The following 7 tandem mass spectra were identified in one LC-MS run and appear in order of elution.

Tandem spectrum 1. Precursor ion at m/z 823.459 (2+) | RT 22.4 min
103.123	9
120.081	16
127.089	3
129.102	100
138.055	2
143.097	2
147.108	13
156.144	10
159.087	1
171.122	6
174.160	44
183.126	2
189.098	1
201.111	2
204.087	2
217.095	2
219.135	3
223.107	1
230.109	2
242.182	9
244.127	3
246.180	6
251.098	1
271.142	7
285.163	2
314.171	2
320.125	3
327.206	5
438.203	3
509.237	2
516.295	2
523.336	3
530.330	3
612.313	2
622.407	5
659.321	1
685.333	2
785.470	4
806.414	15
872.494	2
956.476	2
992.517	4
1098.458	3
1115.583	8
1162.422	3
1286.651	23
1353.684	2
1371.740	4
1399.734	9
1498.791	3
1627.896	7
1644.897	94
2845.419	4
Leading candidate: RGPLVVYSQDNGLVK isolated at M+1
Match confidence: very likely
Elemental formula: C73H121N21O22 | Intensity explained: 56%
Peak labels: y1-H2O at 129.102 | y2 at 246.180 | b5 at 523.336 | y5 at 530.330 | b6 at 622.407 | b7 at 785.470 | b8 at 872.494 | b10 at 1115.583 | b12 at 1286.651 | a13 at 1371.740 | b13 at 1399.734 | b14 at 1498.791 | precursor at 1644.897

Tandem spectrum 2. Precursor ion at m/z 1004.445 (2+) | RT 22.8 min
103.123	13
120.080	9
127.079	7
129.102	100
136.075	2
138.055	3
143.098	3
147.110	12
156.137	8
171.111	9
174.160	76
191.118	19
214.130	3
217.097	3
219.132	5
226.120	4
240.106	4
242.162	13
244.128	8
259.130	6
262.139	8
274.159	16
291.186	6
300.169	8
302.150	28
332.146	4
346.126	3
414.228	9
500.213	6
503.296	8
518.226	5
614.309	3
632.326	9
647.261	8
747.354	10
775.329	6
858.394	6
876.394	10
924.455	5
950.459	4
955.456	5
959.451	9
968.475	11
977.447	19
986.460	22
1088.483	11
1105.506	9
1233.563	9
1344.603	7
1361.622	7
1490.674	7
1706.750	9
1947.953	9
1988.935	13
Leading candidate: (+26)-FQSEEQQQTEDELQDK
Match confidence: very likely
Intensity explained: 53%
Peak labels: immonium F at 120.080 | y1-H2O at 129.102 | y1 at 147.110 | y2-H2O at 244.128 | y2 at 262.139 | a2 at 274.159 | b2 at 302.150 | internal SEE at 346.126 | b4-H2O at 500.213 | b4 at 518.226 | y5-H2O at 614.309 | y5 at 632.326 | b5 at 647.261 | y6 at 747.354 | b6 at 775.329 | y7-H2O at 858.394 | y7 at 876.394 | y8 at 977.447 | y9-NH3 at 1088.483 | y9 at 1105.506 | y10 at 1233.563 | y11-NH3 at 1344.603 | y11 at 1361.622 | y12 at 1490.674 | y14 at 1706.750

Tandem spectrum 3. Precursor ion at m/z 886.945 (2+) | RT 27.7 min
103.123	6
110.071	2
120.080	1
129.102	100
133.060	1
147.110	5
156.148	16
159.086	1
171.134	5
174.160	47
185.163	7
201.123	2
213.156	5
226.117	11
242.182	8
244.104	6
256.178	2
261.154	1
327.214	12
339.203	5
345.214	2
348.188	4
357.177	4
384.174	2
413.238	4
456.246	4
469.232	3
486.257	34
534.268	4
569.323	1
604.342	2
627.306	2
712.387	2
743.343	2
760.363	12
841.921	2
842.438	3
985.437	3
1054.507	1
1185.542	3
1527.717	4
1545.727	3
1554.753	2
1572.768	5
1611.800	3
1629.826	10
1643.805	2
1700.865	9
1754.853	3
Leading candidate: VLDQIEAQNPEWSNK isolated at M+2
Match confidence: very likely
Elemental formula: C77H119N21O27 | Intensity explained: 36%
Peak labels: y1-H2O at 129.102 | a2 at 185.163 | y2 at 261.154 | y3 at 348.188 | b4 at 456.246 | y4 at 534.268 | y6-NH3 at 743.343 | y6 at 760.363 | y8-NH3 at 985.437

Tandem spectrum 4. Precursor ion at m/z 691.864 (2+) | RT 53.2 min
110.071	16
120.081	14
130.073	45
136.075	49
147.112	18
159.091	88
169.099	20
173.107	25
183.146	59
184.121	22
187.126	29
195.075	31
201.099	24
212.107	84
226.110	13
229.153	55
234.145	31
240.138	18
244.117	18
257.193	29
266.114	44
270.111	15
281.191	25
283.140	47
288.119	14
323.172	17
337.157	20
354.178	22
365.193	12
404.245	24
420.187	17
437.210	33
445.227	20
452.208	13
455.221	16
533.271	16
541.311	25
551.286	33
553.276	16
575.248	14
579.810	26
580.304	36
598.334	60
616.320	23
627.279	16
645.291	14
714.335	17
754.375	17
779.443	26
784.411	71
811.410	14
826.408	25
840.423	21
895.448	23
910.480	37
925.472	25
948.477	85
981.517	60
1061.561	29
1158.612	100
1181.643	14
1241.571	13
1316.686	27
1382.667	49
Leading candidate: AESIAMYLITNR isolated at M+1
Match confidence: very likely
Elemental formula: C60H100N16O19S | Intensity explained: 11%
Peak labels: immonium Y at 136.075 | b3-H2O at 270.111 | b3 at 288.119 | y6 at 779.443 | y7 at 910.480 | y8 at 981.517 | y10 at 1181.643

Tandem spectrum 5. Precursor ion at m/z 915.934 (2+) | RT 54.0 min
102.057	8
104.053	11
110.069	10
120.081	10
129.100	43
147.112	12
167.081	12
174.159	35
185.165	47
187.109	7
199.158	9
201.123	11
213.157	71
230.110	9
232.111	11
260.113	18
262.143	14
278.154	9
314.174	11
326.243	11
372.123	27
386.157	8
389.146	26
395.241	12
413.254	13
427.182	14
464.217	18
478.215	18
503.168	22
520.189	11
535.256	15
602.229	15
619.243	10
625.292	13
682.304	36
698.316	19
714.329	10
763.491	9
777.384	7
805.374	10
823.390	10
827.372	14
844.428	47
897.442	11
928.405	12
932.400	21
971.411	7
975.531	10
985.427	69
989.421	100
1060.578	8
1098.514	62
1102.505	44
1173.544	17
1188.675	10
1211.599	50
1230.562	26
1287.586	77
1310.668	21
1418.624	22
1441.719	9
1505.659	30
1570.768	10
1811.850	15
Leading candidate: QMEMVILGTEYAGEMK isolated at M+1
Match confidence: near certain
Elemental formula: C78H128N18O26S3 | Intensity explained: 34%
Peak labels: immonium E at 102.057 | immonium M at 104.053 | y1 at 147.112 | a2 at 232.111 | y2 at 278.154 | internal VIL at 326.243 | b3-NH3 at 372.123 | b3 at 389.146 | y4 at 464.217 | b4-NH3 at 503.168 | b4 at 520.189 | y5 at 535.256 | b5-NH3 at 602.229 | y6 at 698.316 | b6-H2O at 714.329 | y7 at 827.372 | y8 at 928.405 | y9 at 985.427 | y10 at 1098.514 | y11 at 1211.599 | y12 at 1310.668 | y13 at 1441.719 | y14 at 1570.768

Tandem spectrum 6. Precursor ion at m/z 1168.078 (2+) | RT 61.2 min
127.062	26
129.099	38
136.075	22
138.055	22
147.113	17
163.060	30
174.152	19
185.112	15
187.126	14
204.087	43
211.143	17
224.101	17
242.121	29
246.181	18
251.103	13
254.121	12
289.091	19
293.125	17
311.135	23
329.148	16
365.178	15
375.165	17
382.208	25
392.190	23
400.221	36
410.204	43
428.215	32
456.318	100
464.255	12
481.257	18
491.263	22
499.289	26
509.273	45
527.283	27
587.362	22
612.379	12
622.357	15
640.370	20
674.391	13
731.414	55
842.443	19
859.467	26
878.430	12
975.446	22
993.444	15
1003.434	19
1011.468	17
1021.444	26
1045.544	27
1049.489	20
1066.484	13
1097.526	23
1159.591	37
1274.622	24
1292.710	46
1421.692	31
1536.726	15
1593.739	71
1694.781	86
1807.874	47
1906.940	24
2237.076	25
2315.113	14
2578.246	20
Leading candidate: GPSSVVITGDFDNWQGSMPLVK isolated at M+1
Match confidence: near certain
Elemental formula: C104H160N26O33S | Intensity explained: 56%
Peak labels: y1 at 147.113 | internal PL at 211.143 | b3-H2O at 224.101 | y2 at 246.181 | b4-H2O at 311.135 | b4 at 329.148 | a5 at 400.221 | b5-H2O at 410.204 | b5 at 428.215 | y4 at 456.318 | a6 at 499.289 | b6-H2O at 509.273 | b6 at 527.283 | y5 at 587.362 | b7-H2O at 622.357 | b7 at 640.370 | y6 at 674.391 | y7 at 731.414 | y8-NH3 at 842.443 | y8 at 859.467 | y9 at 1045.544 | y10 at 1159.591 | y11 at 1274.622 | y12 at 1421.692 | y13 at 1536.726 | y14 at 1593.739 | y15 at 1694.781 | y16 at 1807.874 | y17 at 1906.940

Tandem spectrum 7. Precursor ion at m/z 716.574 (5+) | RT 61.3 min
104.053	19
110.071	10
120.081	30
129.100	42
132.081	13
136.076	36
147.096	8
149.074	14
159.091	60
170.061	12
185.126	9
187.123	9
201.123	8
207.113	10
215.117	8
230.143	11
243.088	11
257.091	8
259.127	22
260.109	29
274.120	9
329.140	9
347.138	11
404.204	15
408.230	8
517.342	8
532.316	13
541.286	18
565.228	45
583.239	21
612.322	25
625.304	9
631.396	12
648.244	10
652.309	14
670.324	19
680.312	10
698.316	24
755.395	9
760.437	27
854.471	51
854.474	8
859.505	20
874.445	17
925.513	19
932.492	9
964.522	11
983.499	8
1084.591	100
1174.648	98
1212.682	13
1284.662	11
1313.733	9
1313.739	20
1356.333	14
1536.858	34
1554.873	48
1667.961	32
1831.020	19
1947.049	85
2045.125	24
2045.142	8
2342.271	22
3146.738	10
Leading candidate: WSFEDVEVKDPSLVDYIQITKPIYVAHTAGR isolated at M+2
Match confidence: very likely
Elemental formula: C165H250N40O49 | Intensity explained: 38%
Peak labels: immonium H at 110.071 | immonium F at 120.081 | immonium Y at 136.076 | immonium W at 159.091 | y2-NH3 at 215.117 | b2 at 274.120 | y5 at 541.286 | y6 at 612.322 | y8 at 874.445 | y17-H2O(2+) at 964.522 | y10 at 1084.591 | y11 at 1212.682 | y12 at 1313.733 | y14-H2O at 1536.858 | y14 at 1554.873 | y15 at 1667.961 | y16 at 1831.020 | y18 at 2045.125 | y21 at 2342.271

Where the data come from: The proteins had been digested by trypsin.